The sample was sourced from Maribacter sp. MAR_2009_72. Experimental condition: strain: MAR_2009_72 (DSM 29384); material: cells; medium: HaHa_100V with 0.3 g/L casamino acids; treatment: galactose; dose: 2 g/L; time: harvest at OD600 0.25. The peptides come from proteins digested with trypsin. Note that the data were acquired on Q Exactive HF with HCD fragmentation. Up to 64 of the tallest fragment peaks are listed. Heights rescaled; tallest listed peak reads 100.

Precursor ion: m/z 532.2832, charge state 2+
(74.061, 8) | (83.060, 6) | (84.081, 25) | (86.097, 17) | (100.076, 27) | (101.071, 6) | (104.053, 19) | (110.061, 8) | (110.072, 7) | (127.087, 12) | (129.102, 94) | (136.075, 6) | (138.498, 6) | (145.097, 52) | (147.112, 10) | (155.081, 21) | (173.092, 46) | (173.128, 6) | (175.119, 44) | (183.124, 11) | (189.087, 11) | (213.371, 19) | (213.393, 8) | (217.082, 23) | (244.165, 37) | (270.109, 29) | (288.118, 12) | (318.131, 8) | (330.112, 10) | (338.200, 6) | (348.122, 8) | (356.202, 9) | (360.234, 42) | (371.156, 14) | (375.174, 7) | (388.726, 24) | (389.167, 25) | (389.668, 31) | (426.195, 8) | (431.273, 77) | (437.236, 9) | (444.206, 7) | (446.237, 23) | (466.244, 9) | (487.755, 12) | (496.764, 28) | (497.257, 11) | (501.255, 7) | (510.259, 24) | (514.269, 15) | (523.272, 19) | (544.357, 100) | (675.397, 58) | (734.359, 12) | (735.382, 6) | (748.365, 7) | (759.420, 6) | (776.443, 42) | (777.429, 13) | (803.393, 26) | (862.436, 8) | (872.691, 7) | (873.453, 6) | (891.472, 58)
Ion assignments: 544.357: y5 | 431.273: y4 | 891.472: y8 | 675.397: y6 | 145.097: a2 | 173.092: b2 | 175.119: y1 | 776.443: y7 | 360.234: y3 | 270.109: b3-H2O | 496.764: y9^2 | 389.167: b4 | 84.081: imm. K-NH3 | 388.726: y7^2 | 446.237: y8^2 | 217.082: int. TD | 155.081: b2-H2O | 523.272: prec-H2O^2 | 104.053: imm. M | 86.097: imm. L/I | 371.156: b4-H2O | 288.118: b3 | 487.755: y9-H2O^2 | 189.087: int. TD-CO | 330.112: int. DTM-H2O | 437.236: y8-H2O^2 | 74.061: imm. T | 318.131: int. TDT | 348.122: int. DTM | 338.200: y6^2 | 759.420: y7-NH3 | 873.453: y8-H2O
ID: ATDTMLAGKR
Assignment confidence: almost certain
Intensity explained: 65% | Backbone bonds with an ion: 8 of 9 | Order taken from the database: G8-K9